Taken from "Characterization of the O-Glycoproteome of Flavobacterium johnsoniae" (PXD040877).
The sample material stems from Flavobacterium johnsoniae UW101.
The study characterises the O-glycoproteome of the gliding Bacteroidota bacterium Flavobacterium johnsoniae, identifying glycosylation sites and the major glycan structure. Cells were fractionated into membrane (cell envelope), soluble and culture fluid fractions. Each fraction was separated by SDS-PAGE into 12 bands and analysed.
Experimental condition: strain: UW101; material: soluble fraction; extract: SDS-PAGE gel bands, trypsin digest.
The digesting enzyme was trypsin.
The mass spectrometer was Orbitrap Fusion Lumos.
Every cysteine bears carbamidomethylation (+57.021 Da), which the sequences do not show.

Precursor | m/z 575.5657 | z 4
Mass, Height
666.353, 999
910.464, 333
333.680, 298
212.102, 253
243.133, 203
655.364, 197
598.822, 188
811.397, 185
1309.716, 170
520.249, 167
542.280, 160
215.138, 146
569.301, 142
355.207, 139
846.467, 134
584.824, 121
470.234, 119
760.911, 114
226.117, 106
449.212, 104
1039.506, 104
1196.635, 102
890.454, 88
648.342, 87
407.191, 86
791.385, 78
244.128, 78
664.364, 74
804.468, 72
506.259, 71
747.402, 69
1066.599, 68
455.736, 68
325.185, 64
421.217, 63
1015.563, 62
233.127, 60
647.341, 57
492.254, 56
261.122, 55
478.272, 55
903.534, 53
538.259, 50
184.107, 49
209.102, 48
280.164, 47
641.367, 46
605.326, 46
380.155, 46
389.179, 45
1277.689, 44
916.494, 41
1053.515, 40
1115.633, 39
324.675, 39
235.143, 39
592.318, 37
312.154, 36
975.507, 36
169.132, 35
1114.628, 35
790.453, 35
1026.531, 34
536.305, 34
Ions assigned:
355.207: y3 +HAK
470.234: y4 +D
569.301: y5 +V
666.353: y6 +P
333.680: y6^2
244.128: b2 +DK
407.191: b3 +Y
506.259: b4 +V
605.326: b5 +V
1026.531: b9
542.280: b10^2 +G
1196.635: b11 +I
598.822: b11^2
1309.716: b12 +L
655.364: b12^2
760.911: b14^2 +PN
648.342: y6-H2O
324.675: y6-H2O^2
226.117: b2-H2O
389.179: b3-H2O
184.107: internal-PN-CO
209.102: internal-HA
212.102: internal-PN
312.154: internal-PVD
325.185: internal-LPN
449.212: internal-PVDH
520.249: internal-PVDHA
Proposed sequence: DKYVVNLGHGILPNIPVDHAK, 99%
Mods: none; Error: -6.4 ppm; Matched intensity: 58%; Cleavages seen: 13 of 20; Source protein: Uroporphyrinogen decarboxylase (hemE, A5FLE7); Location: 310-330; Organism: Flavobacterium johnsoniae; Precursor neutral mass: 2298.234 Da; Residues whose order the peaks leave open: D1-K2, N6-H9, P13-N14, H19-K21